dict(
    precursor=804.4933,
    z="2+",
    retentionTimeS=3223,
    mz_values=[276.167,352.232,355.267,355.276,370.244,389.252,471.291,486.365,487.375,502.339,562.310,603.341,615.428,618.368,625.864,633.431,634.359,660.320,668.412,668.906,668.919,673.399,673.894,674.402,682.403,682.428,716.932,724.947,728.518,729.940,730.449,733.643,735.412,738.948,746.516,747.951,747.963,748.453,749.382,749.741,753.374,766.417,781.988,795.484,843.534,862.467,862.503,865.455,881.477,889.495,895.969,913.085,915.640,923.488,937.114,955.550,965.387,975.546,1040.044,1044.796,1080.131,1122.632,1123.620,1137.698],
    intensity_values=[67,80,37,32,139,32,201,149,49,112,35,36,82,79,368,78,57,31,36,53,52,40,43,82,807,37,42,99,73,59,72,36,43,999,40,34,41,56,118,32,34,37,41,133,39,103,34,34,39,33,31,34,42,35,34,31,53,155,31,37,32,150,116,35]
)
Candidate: [+42.0106]-AKKTYDLLFKLLL (confidence 0.99)
Calculated mass: 1606.9698 Da
Mass error: +1.4 ppm
Explained intensity: 67%
Cleavages seen: 11 of 12
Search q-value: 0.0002
Source protein: Ras-related protein Rab-10 (Rab10, P61027)
Annotation:
ion	m/z
y4+	486.37
y5+	633.43
y6+	746.52
y9+	1137.70
y12++	747.96
b3+	370.24
b4+	471.29
b5+	634.36
b6+	749.38
b7+	862.47
b8+	975.55
b9+	1122.63
b10++	625.86
b11++	682.40
b12++	738.95
b3-H2O+	352.23
b11-H2O++	673.40
b11-NH3++	673.89
b12-H2O++	729.94
p-H2O++	795.48
internal KLL	355.27
internal LFK	389.25
internal LLFK	502.34

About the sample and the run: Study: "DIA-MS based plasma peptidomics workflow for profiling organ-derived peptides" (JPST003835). Species of origin: Mus musculus. Recorded for this sample: material: cerebellum; extract: endogenous peptide extract. The experiment did not involve protease digestion of the sample. Mass spectrometer: timsTOF HT.